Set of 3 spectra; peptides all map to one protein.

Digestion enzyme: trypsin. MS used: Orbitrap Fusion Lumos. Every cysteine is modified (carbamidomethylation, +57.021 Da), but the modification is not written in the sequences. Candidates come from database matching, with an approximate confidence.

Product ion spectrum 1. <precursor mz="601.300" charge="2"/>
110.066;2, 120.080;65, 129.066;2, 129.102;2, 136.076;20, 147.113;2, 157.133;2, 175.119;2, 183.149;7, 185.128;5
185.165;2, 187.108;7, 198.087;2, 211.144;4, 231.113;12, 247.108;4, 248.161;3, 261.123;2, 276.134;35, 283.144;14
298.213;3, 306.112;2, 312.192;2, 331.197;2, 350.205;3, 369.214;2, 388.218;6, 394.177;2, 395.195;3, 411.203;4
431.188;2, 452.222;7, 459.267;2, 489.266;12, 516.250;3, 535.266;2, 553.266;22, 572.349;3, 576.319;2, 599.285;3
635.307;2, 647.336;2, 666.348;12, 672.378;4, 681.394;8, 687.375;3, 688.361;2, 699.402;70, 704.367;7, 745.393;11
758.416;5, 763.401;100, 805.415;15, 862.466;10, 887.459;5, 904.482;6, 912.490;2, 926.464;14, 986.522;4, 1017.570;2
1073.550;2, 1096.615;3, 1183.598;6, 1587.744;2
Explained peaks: y1 +K 147.11; y2 +T 248.16; y3 +M[Oxidation] 395.20; y4 +G 452.22; y5 +T 553.27; y6 +L 666.35; y7 +P 763.40; y8 +Y 926.46; b2 +GA 129.07; b3 +F 276.13; y1-H2O 129.10; y3-CH4SO 331.20; y4-CH4SO 388.22; y5-CH4SO 489.27; y7-CH4SO 699.40; y7-H2O 745.39; y8-CH4SO 862.47; internal PL-CO 183.15; internal PL 211.14; internal YP 261.12; internal TGM[Oxidation] 306.11; internal PLT 312.19; internal PLTG 369.21; internal PLTGM[Oxidation] 516.25; immonium F 120.08; immonium Y 136.08
Rank 1: GAFYPLTGM[Oxidation]TK 99%

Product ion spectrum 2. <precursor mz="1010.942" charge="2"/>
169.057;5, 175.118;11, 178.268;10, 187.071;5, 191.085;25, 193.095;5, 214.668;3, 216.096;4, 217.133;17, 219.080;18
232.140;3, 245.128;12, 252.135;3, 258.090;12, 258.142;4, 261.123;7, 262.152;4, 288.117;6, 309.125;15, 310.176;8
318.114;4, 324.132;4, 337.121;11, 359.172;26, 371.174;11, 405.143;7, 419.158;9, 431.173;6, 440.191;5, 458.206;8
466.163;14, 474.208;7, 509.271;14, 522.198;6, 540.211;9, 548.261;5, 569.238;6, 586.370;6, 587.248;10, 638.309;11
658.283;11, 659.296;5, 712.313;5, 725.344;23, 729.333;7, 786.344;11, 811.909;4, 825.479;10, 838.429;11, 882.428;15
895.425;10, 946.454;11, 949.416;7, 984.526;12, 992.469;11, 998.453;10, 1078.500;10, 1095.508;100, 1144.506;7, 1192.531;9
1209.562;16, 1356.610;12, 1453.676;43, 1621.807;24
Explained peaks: y2 +YK 310.18; y4 +AQ 509.27; y5 +E 638.31; y6 +S 725.34; y7 +L 838.43; y8 +C 998.45; y9 +P 1095.51; y9(2+) 548.26; y10 +N 1209.56; y11 +F 1356.61; y12 +P 1453.68; b2 +SM 219.08; b4 +EG 405.14; y9-NH3 1078.50; y10-NH3 1192.53; a2 191.09; internal EG 187.07; internal PF-CO 217.13; internal PF 245.13; internal PC 258.09; internal YP 261.12; internal SEA 288.12; internal MEG 318.11; internal PFN 359.17; internal PCL 371.17; internal PCLS 458.21; internal PCLSE 587.25; internal PCLSEA 658.28; internal PFNPCL 729.33
Rank 1: SMEGYPFNPCLSEAQYK 99%

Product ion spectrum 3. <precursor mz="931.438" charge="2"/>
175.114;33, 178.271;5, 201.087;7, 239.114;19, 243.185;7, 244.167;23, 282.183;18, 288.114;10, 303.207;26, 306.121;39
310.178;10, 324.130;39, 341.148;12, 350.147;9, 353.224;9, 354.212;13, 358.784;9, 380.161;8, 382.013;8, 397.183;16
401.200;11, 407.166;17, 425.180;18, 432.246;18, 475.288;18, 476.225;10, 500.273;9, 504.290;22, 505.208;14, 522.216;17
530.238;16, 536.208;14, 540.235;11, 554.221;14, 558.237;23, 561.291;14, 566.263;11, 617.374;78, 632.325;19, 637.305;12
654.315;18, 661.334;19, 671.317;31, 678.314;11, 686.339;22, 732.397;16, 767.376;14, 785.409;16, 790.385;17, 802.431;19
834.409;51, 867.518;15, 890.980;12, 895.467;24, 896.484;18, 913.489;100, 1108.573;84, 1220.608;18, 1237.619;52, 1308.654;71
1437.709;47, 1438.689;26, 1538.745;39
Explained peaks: y4 504.29; y5 +I 617.37; y6 +D 732.40; y7 +Y 895.47; y10 +GGV 1108.57; y11 +E 1237.62; y12 +A 1308.65; y13 +E 1437.71; y14 +T 1538.75; b3 +GEH 324.13; b4 +T 425.18; b5 +E 554.22; y11-NH3 1220.61; b3-H2O 306.12; b4-H2O 407.17; b5-H2O 536.21; a4 397.18; internal EA 201.09; internal HT 239.11
Rank 1: GEHTEAEGGVYDISNKR 99%

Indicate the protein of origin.
arginine kinase (g.35283, A0A1B6EIN3, Cuerna arida).

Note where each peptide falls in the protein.
SMEGYPFNPCLSEAQYK (196-212), GAFYPLTGMTK (231-241), GEHTEAEGGVYDISNKR (379-395).

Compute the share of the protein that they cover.
Out of 422 residues, 45; that is 11%.